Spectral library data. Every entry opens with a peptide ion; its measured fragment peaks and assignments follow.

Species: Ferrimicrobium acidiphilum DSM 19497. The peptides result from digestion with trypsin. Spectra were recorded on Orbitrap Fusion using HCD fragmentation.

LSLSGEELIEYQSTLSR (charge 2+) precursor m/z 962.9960
- 173.404: 0.185
- 189.102: 0.086
- 201.123: 0.133 "b2"
- 205.403: 0.077
- 374.537: 0.101
- 442.229: 0.210
- 563.315: 0.266 "y5"
- 575.259: 0.103
- 585.258: 0.149
- 691.378: 0.194 "y6"
- 698.335: 0.182 "b7-H2O"
- 716.343: 0.117 "b7"
- 811.422: 0.171 "b8-H2O"
- 829.432: 0.171 "b8"
- 832.937: 0.153
- 854.442: 0.482 "y7"
- 942.494: 0.214
- 953.505: 0.130
- 954.004: 0.228 "parent-H2O²⁺"
- 983.482: 1.000 "y8"
- 1033.524: 0.110
- 1075.082: 0.290
- 1096.566: 0.936 "y9"
- 1111.610: 0.173
- 1175.637: 0.415
- 1209.643: 0.382 "y10"
- 1210.664: 0.320
- 1338.686: 0.451 "y11"
- 1467.729: 0.148 "y12"
- 1524.761: 0.380 "y13"
- 1611.796: 0.236 "y14"
- 1612.787: 0.320 "y14+i"
Estimated confidence: 99%